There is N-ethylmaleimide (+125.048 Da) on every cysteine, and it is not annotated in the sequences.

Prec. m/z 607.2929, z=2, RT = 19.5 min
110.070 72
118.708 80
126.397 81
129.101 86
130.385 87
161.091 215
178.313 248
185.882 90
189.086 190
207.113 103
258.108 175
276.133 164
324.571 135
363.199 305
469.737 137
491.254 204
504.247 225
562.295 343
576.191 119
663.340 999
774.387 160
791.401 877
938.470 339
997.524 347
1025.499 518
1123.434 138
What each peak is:
363.199 y3 +TSR
491.254 y4 +Q
562.295 y5 +A
663.340 y6 +T
791.401 y7 +Q
938.470 y8 +F
469.737 y8++
1025.499 y9 +S
189.086 b2 +TS
504.247 y9-H2O++
258.108 b3-H2O
161.091 a2
276.133 FQ internal
Best candidate: TSSFQTAQTSR
Chance of being right: 0.99
PTMs: none; Mass error: -1.8 ppm; Explained intensity: 73%; Backbone bonds with an ion: 7 of 10; Source protein: GAF domain-containing protein (FGENESH: predicted gene_2.570, A0A0K3CAH2); Location: 59-69; Termini: one end was not made by the enzyme; Residues whose order the peaks leave open: T1-S2, T9-R11

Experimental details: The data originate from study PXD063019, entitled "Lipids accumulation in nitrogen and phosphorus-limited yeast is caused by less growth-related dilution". Species in the dataset: Yarrowia lipolytica and Rhodotorula toruloides. Recorded for this sample: strain: IFO0880; material: cells; method: label-free data-dependent acquisition, Orbitrap Fusion Lumos. The proteins were cleaved with trypsin. Method used for fragmentation: HCD.